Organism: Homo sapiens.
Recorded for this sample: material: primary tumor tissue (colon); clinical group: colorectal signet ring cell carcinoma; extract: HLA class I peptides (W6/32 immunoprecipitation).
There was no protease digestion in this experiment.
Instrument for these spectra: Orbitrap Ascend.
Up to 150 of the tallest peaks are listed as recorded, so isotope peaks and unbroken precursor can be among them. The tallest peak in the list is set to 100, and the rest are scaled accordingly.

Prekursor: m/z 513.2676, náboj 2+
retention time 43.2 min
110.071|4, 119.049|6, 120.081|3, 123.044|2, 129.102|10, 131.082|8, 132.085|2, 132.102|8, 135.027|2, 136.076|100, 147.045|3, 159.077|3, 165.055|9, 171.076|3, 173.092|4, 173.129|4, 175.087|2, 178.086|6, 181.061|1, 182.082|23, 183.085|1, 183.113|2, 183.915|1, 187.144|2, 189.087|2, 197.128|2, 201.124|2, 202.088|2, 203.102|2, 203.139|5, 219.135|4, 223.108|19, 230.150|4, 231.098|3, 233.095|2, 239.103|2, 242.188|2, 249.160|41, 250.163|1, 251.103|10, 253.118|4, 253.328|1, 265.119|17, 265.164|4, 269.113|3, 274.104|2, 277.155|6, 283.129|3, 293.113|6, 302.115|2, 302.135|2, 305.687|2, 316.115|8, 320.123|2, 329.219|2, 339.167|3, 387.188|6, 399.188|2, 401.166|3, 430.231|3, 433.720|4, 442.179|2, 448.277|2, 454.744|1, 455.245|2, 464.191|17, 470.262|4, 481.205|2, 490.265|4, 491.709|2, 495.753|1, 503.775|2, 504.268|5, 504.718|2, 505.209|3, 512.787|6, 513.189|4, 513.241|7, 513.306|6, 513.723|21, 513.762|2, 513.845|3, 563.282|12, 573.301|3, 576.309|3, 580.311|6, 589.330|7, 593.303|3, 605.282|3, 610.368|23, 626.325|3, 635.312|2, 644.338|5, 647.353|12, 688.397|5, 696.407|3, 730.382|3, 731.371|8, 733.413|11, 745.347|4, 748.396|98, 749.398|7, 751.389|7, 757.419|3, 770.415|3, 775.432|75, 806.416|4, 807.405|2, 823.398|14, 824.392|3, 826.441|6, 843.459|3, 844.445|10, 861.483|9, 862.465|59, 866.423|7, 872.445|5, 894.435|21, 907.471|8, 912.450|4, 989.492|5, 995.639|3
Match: YSSVRTEAL (0.99)
Modifications: none | Formula: C44H72N12O16 | Monoisotopic mass: 1024.5189 Da | Cleavages seen: 7 of 8 | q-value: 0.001 | From protein: Proteasome adapter and scaffold protein ECM29 (ECPAS, Q5VYK3) | Position in protein: 1780-1788 | Protein's organism: Homo sapiens | Measured neutral mass: 1024.521 Da
Identified fragments: y1 132.102, immonium Y 136.076, y2 203.139, a2 223.108, b2-H2O 233.095, b2 251.103, int(TEA) 302.135, b3-H2O 320.123, b6-NH3(2+) 339.167, parent-H2O(2+) 504.268, y5 589.330, b5 593.303, y6 688.397, y7-H2O 757.419, y7 775.432, b7 823.398, y8-H2O 844.445, y8 862.465, b8 894.435